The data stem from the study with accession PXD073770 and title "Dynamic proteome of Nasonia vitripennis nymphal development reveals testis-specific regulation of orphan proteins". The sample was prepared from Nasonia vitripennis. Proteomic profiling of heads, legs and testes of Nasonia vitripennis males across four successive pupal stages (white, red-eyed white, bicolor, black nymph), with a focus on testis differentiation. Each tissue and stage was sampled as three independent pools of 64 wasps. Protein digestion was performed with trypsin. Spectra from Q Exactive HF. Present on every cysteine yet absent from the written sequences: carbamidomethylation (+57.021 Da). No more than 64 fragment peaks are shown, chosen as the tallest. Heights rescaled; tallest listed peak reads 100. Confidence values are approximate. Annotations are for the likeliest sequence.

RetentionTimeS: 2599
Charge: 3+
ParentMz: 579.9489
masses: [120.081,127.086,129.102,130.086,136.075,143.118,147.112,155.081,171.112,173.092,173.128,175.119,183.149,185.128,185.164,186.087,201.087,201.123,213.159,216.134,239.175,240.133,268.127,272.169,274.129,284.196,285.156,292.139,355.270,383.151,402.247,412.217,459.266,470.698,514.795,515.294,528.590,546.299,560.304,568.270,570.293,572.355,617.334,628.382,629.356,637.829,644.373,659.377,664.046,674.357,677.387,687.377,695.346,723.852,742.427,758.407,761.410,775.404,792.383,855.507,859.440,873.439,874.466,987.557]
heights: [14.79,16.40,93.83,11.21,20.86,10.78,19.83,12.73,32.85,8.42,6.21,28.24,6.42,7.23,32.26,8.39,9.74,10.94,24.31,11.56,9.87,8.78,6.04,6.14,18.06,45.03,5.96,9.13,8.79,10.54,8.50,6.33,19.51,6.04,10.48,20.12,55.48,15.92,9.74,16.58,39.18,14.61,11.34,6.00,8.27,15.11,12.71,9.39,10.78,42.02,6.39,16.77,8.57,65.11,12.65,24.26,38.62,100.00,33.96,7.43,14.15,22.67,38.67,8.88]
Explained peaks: 175.119 -> y1, 402.247 -> y3, 644.373 -> y5, 514.795 -> y8 2+, 637.829 -> y10 2+, 695.346 -> y11 2+, 723.852 -> y12 2+, 792.383 -> y13 2+, 528.590 -> y13 3+, 155.081 -> b2, 292.139 -> b3, 274.129 -> b3-H2O, 127.086 -> a2
Best match: GPHGDMDRLDLEINR
Match confidence: 99%
Next best: none close
Modifications: none; Calculated mass: 1736.8264 Da; Error: -0.9 ppm; Cleavages seen: 8 of 14; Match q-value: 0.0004; From protein: Microtubule-actin cross-linking factor 1 (A0A7M7Q4I4); Order taken from the database: G1-P2, M6-D7, R8-D10, L11-E12, I13-N14
Likely co-fragmented peptide: QGVDADINGLR (2+), giving 186.087 -> b2, 285.156 -> b3, 459.266 -> y4, 572.355 -> y5, 687.377 -> y6, 873.439 -> y8